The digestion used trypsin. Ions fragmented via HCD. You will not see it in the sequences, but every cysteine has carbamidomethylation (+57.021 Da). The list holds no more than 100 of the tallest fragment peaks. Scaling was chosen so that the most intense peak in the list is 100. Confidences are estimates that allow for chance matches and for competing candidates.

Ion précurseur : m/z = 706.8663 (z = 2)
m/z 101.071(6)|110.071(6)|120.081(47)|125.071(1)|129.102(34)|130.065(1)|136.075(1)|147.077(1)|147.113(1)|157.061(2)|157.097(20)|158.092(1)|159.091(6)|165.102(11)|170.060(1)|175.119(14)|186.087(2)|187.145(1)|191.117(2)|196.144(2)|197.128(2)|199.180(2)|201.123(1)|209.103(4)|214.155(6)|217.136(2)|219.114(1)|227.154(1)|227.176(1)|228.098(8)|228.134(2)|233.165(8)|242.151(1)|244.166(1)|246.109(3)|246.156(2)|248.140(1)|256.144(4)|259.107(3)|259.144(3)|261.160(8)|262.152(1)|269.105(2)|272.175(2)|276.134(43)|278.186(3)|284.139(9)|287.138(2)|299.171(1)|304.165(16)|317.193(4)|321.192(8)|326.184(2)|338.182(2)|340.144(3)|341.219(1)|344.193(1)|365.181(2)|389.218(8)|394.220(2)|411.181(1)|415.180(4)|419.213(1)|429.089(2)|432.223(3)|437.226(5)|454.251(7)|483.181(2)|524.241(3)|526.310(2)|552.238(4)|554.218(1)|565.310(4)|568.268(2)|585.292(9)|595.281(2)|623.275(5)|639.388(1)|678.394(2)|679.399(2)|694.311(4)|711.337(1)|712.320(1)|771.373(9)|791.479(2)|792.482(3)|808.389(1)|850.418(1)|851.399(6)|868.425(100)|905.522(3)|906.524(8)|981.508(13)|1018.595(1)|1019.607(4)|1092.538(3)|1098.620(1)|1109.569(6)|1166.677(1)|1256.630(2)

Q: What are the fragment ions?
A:
175.119: y1
246.156: y2
317.193: y3
454.251: y4
585.292: y5
771.373: y6
868.425: y7
981.508: y8
1109.569: y9
1256.630: y10
157.097: b1
304.165: b2
432.223: b3
158.092: y1-NH3
437.226: y4-NH3
568.268: y5-NH3
851.399: y7-NH3
1092.538: y9-NH3
129.102: a1
209.103: int. HA
214.155: int. QI-CO
242.151: int. QI
248.140: int. FQ-CO
256.144: int. PW-CO
269.105: int. MH
276.134: int. FQ
284.139: int. PW
340.144: int. MHA
389.218: int. FQI
411.181: int. MHAA
415.180: int. PWM
552.238: int. PWMH
623.275: int. PWMHA
694.311: int. PWMHAA
101.071: Q immonium
110.071: H immonium
120.081: F immonium
159.091: W immonium

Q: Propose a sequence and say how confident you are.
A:
1) [Carbamyl]-IFQIPWMHAAR: high
Likely co-fragmented peptide: SSAFLNLIGFVSR [z=2] - b3 246.109, y2 262.152, y5 565.310, y6 678.394, y7 791.479, y8 905.522